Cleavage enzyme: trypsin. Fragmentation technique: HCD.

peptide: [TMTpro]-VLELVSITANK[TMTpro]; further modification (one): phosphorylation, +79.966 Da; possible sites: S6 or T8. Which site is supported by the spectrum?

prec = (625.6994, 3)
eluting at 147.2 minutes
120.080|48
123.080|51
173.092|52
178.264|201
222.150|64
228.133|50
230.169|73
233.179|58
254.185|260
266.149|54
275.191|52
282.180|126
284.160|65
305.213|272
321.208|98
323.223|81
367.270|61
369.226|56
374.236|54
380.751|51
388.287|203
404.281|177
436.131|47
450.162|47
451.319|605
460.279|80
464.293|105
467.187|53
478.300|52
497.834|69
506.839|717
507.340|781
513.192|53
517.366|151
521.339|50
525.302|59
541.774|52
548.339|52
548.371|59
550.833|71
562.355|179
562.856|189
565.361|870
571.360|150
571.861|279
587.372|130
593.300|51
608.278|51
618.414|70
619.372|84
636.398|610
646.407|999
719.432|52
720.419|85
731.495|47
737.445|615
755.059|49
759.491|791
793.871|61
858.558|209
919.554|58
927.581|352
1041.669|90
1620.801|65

The location is S6: [TMTpro]-VLELVS[Phospho]ITANK[TMTpro]. S6 fits y4^2+ at 369.226 and y4 at 737.445; the alternative, T8, fails to.

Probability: 99%
Fragment ions:
- 451.319: y1
- 565.361: y2
- 636.398: y3
- 737.445: y4
- 369.226: y4^2+
- 404.281: b1
- 517.366: b2
- 646.407: b3
- 759.491: b4
- 858.558: b5
- 548.339: y2-NH3
- 619.372: y3-NH3
- 719.432: y4-H2O
- 720.419: y4-NH3
- 919.554: y6-H3PO4
- 460.279: y6-H3PO4^2+
- 927.581: b6-H3PO4
- 618.414: a3
- 731.495: a4
- 173.092: int TA
- 305.213: whole tag